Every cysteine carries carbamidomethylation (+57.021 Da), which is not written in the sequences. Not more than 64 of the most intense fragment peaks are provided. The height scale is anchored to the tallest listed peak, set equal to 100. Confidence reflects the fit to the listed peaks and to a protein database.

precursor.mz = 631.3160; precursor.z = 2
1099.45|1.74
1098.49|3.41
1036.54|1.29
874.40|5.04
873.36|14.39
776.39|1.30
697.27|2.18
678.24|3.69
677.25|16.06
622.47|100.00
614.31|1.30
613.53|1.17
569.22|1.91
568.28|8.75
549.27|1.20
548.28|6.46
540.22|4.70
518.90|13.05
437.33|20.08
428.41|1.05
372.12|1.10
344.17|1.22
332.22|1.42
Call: QPYPVECQLK, 99%
Precursor error: +0.1 ppm
Matched intensity: 94%
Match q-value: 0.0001
Protein: superoxide dismutase (MSD3, A8J3M8)
Location: 31-40
Order not shown by the fragments: Q1-P2, P4-V5, Q8-K10
Peak identities: 372.12 -> b3-NH3, 437.33 -> y7²⁺, 518.90 -> y8²⁺, 548.28 -> y4, 549.27 -> y4 isotope, 568.28 -> b5-NH3, 569.22 -> b5-NH3 isotope, 622.47 -> prec-H2O²⁺, 677.25 -> y5, 678.24 -> y5 isotope, 697.27 -> b6-NH3, 873.36 -> y7, 874.40 -> b7, 1098.49 -> b9-NH3, 1099.45 -> b9-NH3 isotope

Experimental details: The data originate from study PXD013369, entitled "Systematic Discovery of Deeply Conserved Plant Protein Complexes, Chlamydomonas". The sample was sourced from Chlamydomonas reinhardtii. Native lysis (liquid N2 grinding, freeze-thaw, NP40 buffer, sonication) or CelLytic PN nuclear extraction; SEC (BioSep-SEC-s4000) or mixed-bed ion exchange (PolyWAX-PolyWAX-PolyCAT); trypsin digestion (SP3 or in solution); C18 desalting; 75 min topspeed CID LC-MS/MS on Orbitrap Fusion or Fusion Lumos. Sample details: run type: fraction series; material: whole cells; fraction: 50. Protein digestion was performed with trypsin. These are CID spectra. Fragment masses are of low resolution, good to about 0.5 m/z.